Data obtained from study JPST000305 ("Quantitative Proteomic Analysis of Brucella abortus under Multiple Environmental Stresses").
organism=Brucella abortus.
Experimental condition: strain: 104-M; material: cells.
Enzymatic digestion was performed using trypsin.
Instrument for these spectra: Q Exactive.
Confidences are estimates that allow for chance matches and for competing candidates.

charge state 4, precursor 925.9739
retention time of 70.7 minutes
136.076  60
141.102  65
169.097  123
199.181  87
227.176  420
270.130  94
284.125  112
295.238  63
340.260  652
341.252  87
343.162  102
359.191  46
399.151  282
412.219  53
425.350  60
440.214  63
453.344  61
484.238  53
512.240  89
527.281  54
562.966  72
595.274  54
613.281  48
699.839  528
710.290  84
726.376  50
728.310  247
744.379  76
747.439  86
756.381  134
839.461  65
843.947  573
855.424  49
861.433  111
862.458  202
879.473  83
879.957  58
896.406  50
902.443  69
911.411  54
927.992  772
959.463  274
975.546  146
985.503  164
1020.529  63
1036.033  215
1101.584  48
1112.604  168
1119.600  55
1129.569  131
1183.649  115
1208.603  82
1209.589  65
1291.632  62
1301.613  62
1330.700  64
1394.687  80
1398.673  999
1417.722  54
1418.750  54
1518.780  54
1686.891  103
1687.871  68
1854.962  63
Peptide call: GSITSVQAIYVPADDLTDPAPATSFAHLDATTVLSR
Conf.: probable, 90%
Modifications: none; Elemental formula: C163H258N42O56; Precursor error: +0.9 ppm; Protein: ATP synthase subunit beta (atpD, Q57B88); Organism: Brucella abortus; Neutral mass: 3699.866 Da; Order not shown by the fragments: G1-T4, S5-A8, I9-Y10, P12-L16, P21-A22, A30-R36
Explained peaks: imm Y 136.08 | int PAD 284.13 | b4 359.19 | int PADD 399.15 | b6-H2O 527.28 | y16+++ 562.97 | int PADDLT 613.28 | b8-H2O 726.38 | b8 744.38 | y7 747.44 | b9-H2O 839.46 | y16++ 843.95 | y25+++ 861.43 | y8 862.46 | y17++ 879.47 | y18++ 927.99 | y9 975.55 | y19++ 985.50 | b10 1020.53 | y20++ 1036.03 | b11-H2O 1101.58 | y10 1112.60 | b11 1119.60 | y11 1183.65 | y25++ 1291.63 | y12 1330.70 | y13 1417.72 | y14 1518.78 | y16 1686.89 | y18 1854.96
Likely interfering peptide: LLLLPGDGIGPEAMAEVR/2 at m/z 926.01, with b2 227.18 | b3 340.26 | b4 453.34 | y8 902.44 | y9 959.46 | y11 1129.57 | y13 1301.61 | y14 1398.67